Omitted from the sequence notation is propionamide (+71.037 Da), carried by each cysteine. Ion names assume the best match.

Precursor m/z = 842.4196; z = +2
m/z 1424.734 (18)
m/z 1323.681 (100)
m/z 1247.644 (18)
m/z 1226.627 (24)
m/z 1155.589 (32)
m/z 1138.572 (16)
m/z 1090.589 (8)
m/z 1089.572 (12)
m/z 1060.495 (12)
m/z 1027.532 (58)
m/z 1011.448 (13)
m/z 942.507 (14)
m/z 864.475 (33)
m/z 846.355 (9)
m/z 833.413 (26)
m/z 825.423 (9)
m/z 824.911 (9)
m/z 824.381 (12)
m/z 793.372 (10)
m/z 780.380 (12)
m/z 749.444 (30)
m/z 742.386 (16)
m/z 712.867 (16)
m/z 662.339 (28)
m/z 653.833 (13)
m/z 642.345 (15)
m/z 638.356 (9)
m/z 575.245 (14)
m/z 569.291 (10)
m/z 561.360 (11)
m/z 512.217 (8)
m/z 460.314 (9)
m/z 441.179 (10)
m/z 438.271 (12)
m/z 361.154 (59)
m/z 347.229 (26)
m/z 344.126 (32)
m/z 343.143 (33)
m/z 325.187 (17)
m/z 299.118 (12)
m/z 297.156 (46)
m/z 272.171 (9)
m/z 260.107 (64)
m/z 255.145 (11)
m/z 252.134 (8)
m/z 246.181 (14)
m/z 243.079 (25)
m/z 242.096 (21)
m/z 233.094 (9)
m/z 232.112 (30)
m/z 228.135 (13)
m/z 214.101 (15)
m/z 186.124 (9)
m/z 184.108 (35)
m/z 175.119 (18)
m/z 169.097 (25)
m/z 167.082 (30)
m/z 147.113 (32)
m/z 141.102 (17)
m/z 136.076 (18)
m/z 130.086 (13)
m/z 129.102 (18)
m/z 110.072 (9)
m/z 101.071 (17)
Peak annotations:
  147.113 y1+
  246.181 y2+
  347.229 y3+
  460.314 y4+
  561.360 y5+
  749.444 y7+
  864.475 y8+
  1027.532 y9+
  1155.589 y10+
  1226.627 y11+
  1323.681 y12+
  662.339 y12++
  1424.734 y13+
  712.867 y13++
  260.107 b2+
  361.154 b3+
  129.102 y1-H2O+
  130.086 y1-NH3+
  1138.572 y10-NH3+
  569.291 y10-H2O++
  653.833 y12-NH3++
  242.096 b2-H2O+
  243.079 b2-NH3+
  343.143 b3-H2O+
  344.126 b3-NH3+
  441.179 b4-NH3+
  512.217 b5-NH3+
  101.071 a1+
  232.112 a2+
  833.413 precursor-H2O++
  141.102 int PA-CO
  169.097 int PA
  233.094 int MT
  297.156 int PAQ
  575.245 int PAQYD
  136.076 imm(Y)
Match: QMTPAQYDSTTLTVK
How sure: confident
PTMs: none; Matched intensity: 72%; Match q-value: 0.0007; Neutral mass: 1682.825 Da; Peptide ends: one end was not made by the enzyme

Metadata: Proteins were subjected to digestion with trypsin. Which instrument? Q Exactive.